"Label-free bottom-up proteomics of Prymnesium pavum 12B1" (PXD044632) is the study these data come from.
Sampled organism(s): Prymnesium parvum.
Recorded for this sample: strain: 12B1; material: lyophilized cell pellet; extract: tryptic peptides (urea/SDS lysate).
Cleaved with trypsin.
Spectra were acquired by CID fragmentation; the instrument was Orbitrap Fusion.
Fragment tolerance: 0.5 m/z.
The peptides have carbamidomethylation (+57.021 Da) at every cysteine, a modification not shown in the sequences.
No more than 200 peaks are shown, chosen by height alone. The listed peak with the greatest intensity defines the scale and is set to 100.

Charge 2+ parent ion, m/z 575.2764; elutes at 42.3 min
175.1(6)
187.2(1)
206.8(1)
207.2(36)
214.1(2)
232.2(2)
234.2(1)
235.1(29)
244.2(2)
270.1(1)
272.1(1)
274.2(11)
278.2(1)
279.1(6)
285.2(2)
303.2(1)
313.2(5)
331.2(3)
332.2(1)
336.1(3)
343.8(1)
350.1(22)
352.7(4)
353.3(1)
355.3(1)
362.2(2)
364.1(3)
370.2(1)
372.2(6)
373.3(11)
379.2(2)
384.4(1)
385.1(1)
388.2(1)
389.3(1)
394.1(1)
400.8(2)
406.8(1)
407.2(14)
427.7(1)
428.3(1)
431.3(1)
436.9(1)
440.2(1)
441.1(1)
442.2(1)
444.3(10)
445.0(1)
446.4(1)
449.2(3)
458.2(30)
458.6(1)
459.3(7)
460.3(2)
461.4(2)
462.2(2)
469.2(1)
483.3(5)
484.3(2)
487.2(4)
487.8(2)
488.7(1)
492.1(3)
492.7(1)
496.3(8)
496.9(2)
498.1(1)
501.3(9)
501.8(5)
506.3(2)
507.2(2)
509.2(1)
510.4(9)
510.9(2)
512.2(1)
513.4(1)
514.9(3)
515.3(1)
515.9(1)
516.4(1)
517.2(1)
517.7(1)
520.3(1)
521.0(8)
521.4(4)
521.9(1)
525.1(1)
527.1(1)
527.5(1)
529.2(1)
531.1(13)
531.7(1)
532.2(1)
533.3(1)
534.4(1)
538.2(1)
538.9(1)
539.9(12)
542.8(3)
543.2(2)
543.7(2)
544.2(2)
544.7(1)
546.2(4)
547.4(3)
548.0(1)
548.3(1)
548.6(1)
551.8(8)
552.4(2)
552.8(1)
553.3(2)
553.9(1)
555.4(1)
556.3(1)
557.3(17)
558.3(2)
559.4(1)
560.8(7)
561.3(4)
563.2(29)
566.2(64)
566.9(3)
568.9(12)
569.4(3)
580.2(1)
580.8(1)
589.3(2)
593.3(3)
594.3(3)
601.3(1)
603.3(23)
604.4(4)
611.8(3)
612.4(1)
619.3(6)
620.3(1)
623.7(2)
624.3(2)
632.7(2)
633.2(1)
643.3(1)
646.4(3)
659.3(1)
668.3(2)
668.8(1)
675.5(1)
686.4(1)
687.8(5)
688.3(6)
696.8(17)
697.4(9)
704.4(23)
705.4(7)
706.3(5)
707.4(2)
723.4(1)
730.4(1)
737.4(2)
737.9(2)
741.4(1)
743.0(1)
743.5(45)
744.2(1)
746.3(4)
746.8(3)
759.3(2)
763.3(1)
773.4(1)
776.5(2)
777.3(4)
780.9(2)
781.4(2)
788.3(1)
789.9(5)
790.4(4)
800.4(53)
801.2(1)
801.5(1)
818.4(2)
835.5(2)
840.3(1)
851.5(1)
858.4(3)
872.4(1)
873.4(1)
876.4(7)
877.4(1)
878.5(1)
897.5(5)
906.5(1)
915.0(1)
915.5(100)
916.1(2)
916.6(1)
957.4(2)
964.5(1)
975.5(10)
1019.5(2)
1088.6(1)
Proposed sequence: AYDGPDSAVVR
How sure: 99%
PTMs: none; Elemental formula: C49H76N14O18; Theoretical neutral mass: 1148.5462 Da; Precursor mass error: -6.9 ppm; Share of listed intensity explained: 51%; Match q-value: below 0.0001; Protein's organism: Prymnesium parvum; Residues whose order the peaks leave open: none
Ion assignments: y9 915.5, precursor-H2O^2 566.2, y8 800.4, y7 743.5, a2 207.2, y9^2 458.2, b2 235.1, b3 350.1, b4 407.2, y10^2 539.9, y2 274.2, y3 373.3, b10 975.5, y4 444.3, b9 876.4, b7-H2O 688.3, y1 175.1, b6 619.3, b7 706.3, y9-H2O 897.5, b8 777.3, y6 646.4, b9-H2O 858.4, b10-H2O 957.4, b7 13C 707.4, b9 13C 877.4, b6 13C 620.3